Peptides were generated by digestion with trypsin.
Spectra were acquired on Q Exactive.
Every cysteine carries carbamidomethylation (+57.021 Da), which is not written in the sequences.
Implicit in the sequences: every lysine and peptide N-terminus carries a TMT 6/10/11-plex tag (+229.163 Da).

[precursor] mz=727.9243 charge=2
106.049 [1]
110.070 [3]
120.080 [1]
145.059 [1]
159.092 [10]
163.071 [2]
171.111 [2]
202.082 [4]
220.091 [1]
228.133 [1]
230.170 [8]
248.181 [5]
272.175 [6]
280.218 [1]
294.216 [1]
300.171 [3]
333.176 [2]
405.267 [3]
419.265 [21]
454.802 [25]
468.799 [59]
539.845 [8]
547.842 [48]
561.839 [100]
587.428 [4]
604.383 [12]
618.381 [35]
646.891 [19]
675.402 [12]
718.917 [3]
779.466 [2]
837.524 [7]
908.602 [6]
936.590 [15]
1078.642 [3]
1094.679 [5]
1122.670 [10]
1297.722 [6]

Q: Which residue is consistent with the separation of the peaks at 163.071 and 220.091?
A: For a gap of 57.020, the match is glycine (G), with residue mass 57.021.

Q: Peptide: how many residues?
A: 9 residues long.

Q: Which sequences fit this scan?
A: KYSVWIGGS (very strong)

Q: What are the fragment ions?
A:
mz,ion
106.049,y1
145.059,y2-H2O
159.092,Imm-W
163.071,y2
171.111,internal-IG
202.082,y3-H2O
220.091,y3
228.133,internal-IGG
230.170,tag ion
272.175,internal-WI-CO
300.171,internal-WI
333.176,y4
468.799,b4²⁺
561.839,b5²⁺
587.428,b1
618.381,b6²⁺
646.891,b7²⁺
675.402,b8²⁺
718.917,p-H2O²⁺
837.524,b3
908.602,a4
936.590,b4
1094.679,a5
1122.670,b5